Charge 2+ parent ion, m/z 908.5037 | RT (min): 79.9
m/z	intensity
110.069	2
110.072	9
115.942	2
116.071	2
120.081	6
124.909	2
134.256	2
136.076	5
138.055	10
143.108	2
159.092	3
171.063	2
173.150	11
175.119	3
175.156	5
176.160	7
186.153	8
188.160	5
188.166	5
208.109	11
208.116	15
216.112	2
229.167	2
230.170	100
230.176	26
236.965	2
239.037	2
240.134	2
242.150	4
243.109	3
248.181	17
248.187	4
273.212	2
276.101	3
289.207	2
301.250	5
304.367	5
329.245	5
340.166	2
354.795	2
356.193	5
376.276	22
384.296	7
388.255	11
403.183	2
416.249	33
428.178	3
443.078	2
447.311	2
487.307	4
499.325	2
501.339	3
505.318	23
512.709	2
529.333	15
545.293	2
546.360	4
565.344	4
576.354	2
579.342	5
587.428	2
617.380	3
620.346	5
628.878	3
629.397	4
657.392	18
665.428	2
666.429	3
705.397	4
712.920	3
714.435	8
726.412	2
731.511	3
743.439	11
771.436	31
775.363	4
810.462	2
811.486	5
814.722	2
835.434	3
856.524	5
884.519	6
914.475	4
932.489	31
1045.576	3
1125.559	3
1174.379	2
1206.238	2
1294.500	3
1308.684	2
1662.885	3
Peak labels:
mz,ion
376.276,y1 +K[+229.1629]
505.318,y2 +E
620.346,y3 +D
835.434,y5 +SQ
932.489,y6 +P
1045.576,y7 +I
416.249,b1 +[+229.1629]-W
529.333,b2 +L
657.392,b3 +Q
771.436,b4 +N
884.519,b5 +I
487.307,y2-H2O
914.475,y6-H2O
388.255,a1
501.339,a2
629.397,a3
743.439,a4
856.524,a5
356.193,int LQN
428.178,int PSQD
159.092,W immonium
230.170,whole tag
Peptide call: [+229.1629]-WLQNIPSQDEK[+229.1629] - 0.99
Modified residues: a TMT 6/10/11-plex tag on the N-terminus and a TMT 6/10/11-plex tag on K11
Molecular formula: C76[13C]8H132N18[15N]2O24
Theoretical neutral mass: 1814.9932 Da
Precursor mass error: -0.2 ppm
Bonds covered: 9 of 10
Protein match: Kinetochore-associated protein 1 (KNTC1, P50748)
Position in protein: 1718-1728
Measured neutral mass: 1814.993 Da
Order not fixed by the main ion series: S7-Q8

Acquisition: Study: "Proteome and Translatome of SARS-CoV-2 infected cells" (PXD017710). Material from Homo sapiens was analysed. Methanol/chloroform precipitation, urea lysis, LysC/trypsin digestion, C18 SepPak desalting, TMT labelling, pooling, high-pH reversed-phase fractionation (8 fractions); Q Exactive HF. Conditions of this sample: run type: fraction series; material: cells; fraction: 5. The protein sample was treated with trypsin for digestion. Fragment spectra were generated by HCD and measured on Q Exactive HF.